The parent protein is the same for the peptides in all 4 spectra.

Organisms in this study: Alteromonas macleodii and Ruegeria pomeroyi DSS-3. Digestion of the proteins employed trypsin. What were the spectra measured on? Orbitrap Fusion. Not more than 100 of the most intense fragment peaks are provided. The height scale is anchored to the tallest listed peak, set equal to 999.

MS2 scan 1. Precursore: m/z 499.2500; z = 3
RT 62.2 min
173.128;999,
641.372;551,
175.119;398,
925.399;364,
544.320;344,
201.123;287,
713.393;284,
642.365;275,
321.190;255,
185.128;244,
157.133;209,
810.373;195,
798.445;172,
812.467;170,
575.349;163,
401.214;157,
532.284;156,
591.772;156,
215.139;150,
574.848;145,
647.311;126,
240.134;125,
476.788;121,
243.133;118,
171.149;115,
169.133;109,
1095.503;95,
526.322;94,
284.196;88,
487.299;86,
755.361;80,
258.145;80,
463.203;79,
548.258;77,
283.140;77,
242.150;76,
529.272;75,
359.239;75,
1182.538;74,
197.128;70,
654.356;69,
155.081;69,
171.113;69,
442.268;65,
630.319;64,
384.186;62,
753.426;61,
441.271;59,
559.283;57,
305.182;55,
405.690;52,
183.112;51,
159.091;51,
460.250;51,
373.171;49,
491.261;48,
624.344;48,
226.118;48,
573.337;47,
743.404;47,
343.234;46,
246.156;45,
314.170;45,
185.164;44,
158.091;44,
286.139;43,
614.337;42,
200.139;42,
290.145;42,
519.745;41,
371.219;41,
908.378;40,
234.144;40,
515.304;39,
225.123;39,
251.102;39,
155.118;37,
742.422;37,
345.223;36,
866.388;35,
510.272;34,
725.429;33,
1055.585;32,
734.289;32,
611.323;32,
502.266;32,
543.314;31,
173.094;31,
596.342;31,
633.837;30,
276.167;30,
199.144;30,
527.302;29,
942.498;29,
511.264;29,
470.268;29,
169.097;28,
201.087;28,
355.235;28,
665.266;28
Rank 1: TVLSGIDYDNKDR
Confidence in the match: near certain
Also possible: none
Marked peaks: 158.091 is y1-NH3; 173.128 is a2; 175.119 is y1; 183.112 is b2-H2O; 201.123 is b2; 240.134 is internal LSG-H2O; 258.145 is internal LSG; 286.139 is internal GID; 290.145 is y2; 373.171 is internal SGID; 401.214 is y3-NH3; 405.690 is y6(2+); 463.203 is y7(2+); 519.745 is y8(2+); 532.284 is y4; 548.258 is y9(2+); 591.772 is y10(2+); 647.311 is y5; 810.373 is y6; 908.378 is y7-NH3; 925.399 is y7; 1095.503 is y9; 1182.538 is y10
Likely also present: LEAKLEATPGQLAR, 3+, precursor 499.62. Ions: 243.133 is b2; 246.156 is y2; 314.170 is b3; 359.239 is y3; 442.268 is b4; 487.299 is y4; 544.320 is y5; 641.372 is y6; 742.422 is y7; 942.498 is y9; 1055.585 is y10

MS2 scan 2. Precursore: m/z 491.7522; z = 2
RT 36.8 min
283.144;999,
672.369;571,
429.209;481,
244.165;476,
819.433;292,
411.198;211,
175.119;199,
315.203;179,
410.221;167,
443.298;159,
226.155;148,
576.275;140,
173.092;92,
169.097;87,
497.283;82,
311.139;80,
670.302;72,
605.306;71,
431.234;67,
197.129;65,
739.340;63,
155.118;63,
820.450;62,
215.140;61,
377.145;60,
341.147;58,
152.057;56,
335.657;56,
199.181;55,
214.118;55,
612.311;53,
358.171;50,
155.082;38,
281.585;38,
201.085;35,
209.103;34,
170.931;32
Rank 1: YFNDKAPK
Confidence in the match: near certain
Also possible: none
Marked peaks: 169.097 is internal AP; 226.155 is y2-H2O; 244.165 is y2; 283.144 is a2; 311.139 is b2; 315.203 is y3; 358.171 is internal NDK; 377.145 is internal FND; 410.221 is y7(2+); 429.209 is internal NDKA; 443.298 is y4; 672.369 is y6; 739.340 is b6; 819.433 is y7

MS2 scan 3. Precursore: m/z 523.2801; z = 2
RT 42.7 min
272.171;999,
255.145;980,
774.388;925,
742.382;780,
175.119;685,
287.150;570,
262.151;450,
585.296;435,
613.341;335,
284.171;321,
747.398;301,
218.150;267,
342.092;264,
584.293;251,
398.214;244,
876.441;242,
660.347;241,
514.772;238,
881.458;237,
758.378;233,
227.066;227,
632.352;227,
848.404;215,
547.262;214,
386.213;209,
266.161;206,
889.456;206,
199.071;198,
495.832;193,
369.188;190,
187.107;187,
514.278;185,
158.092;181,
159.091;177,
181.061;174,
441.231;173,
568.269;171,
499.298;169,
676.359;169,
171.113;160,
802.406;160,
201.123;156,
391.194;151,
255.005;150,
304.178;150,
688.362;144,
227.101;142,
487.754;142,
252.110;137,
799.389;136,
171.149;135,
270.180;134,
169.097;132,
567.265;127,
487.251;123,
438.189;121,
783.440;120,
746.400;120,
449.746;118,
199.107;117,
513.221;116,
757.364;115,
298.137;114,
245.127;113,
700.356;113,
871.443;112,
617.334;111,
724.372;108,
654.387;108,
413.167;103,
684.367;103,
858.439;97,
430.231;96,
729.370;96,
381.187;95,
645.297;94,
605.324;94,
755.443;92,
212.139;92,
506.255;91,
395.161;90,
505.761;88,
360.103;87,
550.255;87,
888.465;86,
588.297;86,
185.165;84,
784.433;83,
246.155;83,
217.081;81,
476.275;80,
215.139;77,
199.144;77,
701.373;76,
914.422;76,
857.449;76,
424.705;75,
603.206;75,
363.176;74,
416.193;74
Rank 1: FRENLNPR
Confidence in the match: near certain
Also possible: none
Marked peaks: 158.092 is y1-NH3; 175.119 is y1; 255.145 is y2-NH3; 272.171 is y2; 287.150 is b2-NH3; 304.178 is b2; 369.188 is y3-NH3; 386.213 is y3; 416.193 is b3-NH3; 441.231 is y7-NH3(2+); 449.746 is y7(2+); 499.298 is y4; 514.278 is p-H2O(2+); 514.772 is p-NH3(2+); 547.262 is b4; 613.341 is y5; 632.352 is a5; 660.347 is b5; 724.372 is y6-H2O; 742.382 is y6; 757.364 is b6-NH3; 774.388 is b6; 871.443 is b7; 881.458 is y7-NH3
Likely also present: APEAAETLSR, 2+, precursor 522.77. Ions: 169.097 is b2; 262.151 is y2; 298.137 is b3; 605.324 is y5; 676.359 is y6; 747.398 is y7; 876.441 is y8

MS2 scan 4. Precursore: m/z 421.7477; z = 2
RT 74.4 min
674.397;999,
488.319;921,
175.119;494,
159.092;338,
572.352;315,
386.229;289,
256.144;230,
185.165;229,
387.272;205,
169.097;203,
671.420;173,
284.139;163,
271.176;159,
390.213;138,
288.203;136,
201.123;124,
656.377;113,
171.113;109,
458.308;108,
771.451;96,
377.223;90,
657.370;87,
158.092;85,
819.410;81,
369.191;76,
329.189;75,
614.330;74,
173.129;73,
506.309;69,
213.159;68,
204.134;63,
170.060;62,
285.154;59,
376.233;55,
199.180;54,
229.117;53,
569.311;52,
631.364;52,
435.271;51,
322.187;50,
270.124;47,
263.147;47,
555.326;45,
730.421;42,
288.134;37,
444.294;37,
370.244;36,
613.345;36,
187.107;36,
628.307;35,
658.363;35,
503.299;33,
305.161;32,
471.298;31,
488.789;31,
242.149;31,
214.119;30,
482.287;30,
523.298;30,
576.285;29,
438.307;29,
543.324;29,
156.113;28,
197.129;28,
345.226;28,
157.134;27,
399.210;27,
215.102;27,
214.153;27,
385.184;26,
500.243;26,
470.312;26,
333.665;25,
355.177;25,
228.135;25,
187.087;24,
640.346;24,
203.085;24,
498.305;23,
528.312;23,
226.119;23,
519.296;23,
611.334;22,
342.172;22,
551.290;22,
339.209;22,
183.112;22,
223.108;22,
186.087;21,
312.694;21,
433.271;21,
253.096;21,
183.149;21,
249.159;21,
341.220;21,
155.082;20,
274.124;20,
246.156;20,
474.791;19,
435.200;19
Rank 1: APWTVIR
Confidence in the match: near certain
Also possible: none
Marked peaks: 158.092 is y1-NH3; 159.092 is Imm-W; 169.097 is b2; 173.129 is internal TV-CO; 175.119 is y1; 183.112 is internal TV-H2O; 185.165 is internal VI-CO; 201.123 is internal TV; 213.159 is internal VI; 256.144 is internal PW-CO; 270.124 is internal WT-H2O; 271.176 is y2-NH3; 284.139 is internal PW; 288.134 is internal WT; 288.203 is y2; 329.189 is y5-NH3(2+); 355.177 is b3; 370.244 is y3-NH3; 377.223 is y6-H2O(2+); 385.184 is internal PWT; 386.229 is y6(2+); 387.272 is y3; 470.312 is y4-H2O; 488.319 is y4; 657.370 is y5-NH3; 674.397 is y5; 771.451 is y6
Likely also present: LDRDQMALFR, 3+, precursor 422.22. Ions: 229.117 is b2; 322.187 is y2; 435.271 is y3; 500.243 is b4; 506.309 is y4; 628.307 is b5

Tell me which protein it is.
NDP-polyphosphate phosphotransferase 3 (SPO1727, Q5LSN8, Ruegeria pomeroyi).

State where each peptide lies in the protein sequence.
YFNDKAPK (24-31), FRENLNPR (105-112), APWTVIR (250-256), TVLSGIDYDNKDR (270-282).

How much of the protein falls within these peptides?
Covered: 36 of 301 residues = 12%.